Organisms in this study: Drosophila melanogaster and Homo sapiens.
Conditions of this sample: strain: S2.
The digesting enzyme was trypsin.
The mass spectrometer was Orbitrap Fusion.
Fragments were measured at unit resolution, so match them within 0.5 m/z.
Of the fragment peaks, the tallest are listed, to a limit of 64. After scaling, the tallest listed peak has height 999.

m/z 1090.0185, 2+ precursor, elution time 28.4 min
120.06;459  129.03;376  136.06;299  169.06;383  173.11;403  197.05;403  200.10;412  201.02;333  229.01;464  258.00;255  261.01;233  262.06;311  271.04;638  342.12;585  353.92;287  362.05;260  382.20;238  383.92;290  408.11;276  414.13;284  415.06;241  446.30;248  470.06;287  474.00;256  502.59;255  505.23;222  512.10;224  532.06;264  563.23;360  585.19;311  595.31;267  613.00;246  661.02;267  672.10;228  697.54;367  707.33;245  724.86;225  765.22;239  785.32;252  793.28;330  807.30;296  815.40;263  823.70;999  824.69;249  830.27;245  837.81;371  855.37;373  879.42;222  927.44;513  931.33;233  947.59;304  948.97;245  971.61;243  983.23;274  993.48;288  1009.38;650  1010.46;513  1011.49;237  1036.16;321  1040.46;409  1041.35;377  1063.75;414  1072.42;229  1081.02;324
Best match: AQAAQPQC[Carbamidomethyl]IIDSMTTGVMTR - 0.90
Calculated mass: 2178.0231 Da
Matched intensity: 16%
From protein: Smrter, isoform G (Smr, M9PGZ8)
Residues: 1076-1095
Observed mass: 2178.022 Da
Order not shown by the fragments: A1-Q2, P6-C8, I9-M13, G16-R20
Annotation:
  271.04 b(3)
  342.12 b(4)
  200.10 b(2)
  855.37 b(8)
  563.23 y(5)
  1081.02 parent-H2O++
  470.06 b(5)
  765.22 y(7)
  879.42 y(8)-NH3